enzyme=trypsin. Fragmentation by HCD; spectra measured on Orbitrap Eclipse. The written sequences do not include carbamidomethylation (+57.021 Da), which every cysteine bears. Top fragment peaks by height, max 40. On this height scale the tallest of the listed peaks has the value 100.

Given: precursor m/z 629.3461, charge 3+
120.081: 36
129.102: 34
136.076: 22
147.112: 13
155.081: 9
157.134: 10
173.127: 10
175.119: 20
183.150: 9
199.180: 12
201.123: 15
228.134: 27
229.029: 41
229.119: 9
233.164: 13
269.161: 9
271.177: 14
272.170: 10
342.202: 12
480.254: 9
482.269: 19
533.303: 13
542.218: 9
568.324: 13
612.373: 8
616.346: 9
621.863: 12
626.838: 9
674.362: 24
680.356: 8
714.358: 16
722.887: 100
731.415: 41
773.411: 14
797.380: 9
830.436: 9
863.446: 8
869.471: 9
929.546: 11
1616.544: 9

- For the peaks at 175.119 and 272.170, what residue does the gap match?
  The gap amounts to 97.051; the matching residue is proline (P) at residue mass 97.053.

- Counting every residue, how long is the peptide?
  Number of residues: 19.

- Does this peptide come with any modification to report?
  No reportable modification.

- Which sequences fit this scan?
  #1 AGVLTPPDLGPHPPPPAPR - 0.99

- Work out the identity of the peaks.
  175.119 [y_1], 272.170 [y_2], 269.161 [y_5^2], 731.415 [y_7], 568.324 [y_11^2], 674.362 [y_13^2], 722.887 [y_14^2], 773.411 [y_15^2], 228.134 [b_3], 626.838 [b_13^2]

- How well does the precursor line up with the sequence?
  Theoretical m/z = 629.3476, thus error = -2.4 ppm.

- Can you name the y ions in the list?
  y1, y2, y5, y7, y11, y13, y14 and y15.

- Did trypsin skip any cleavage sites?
  Zero missed sites.

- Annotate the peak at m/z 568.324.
  That peak, m/z 568.324, is y_11^2: the last 11 residues (LGPHPPPPAPR), charge 2+.